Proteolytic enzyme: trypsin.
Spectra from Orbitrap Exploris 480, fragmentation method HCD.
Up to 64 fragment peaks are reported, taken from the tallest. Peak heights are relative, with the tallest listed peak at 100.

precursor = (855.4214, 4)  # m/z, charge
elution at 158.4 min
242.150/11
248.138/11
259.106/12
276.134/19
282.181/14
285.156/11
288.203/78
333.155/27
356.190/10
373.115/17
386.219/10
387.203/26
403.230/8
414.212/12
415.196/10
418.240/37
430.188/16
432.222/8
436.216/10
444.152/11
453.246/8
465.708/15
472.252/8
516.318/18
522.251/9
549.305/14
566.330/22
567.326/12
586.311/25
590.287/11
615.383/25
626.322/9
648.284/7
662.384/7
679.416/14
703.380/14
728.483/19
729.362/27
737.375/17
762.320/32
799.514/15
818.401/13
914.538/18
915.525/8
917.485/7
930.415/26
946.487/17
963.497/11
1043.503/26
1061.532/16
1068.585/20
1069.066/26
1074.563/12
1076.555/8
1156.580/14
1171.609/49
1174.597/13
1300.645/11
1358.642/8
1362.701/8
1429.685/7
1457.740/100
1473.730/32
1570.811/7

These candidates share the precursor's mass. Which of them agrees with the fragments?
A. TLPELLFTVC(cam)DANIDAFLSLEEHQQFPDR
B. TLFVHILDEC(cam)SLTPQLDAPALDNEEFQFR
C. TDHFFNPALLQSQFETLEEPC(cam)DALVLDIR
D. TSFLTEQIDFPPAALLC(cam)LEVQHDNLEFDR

TDHFFNPALLQSQFETLEEPC(cam)DALVLDIR, listed as C. Matches (b and y ions) = 3 for A, 1 for B, 19 for C and 0 for D.

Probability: 0.99
Fragment assignments:
- 288.20: y2 +IR
- 403.23: y3 +D
- 516.32: y4 +L
- 615.38: y5 +V
- 799.51: y7 +AL
- 914.54: y8 +D
- 1074.56: y9 +C(cam)
- 1171.61: y10 +P
- 586.31: y10++
- 1300.65: y11 +E
- 1429.69: y12 +E
- 648.28: b5
- 762.32: b6 +N
- 430.19: b7++ +P
- 930.42: b8 +A
- 465.71: b8++
- 1043.50: b9 +L
- 522.25: b9++
- 1156.58: b10 +L
- 282.18: internal PAL
- 373.12: internal PC(cam)D
- 444.15: internal PC(cam)DA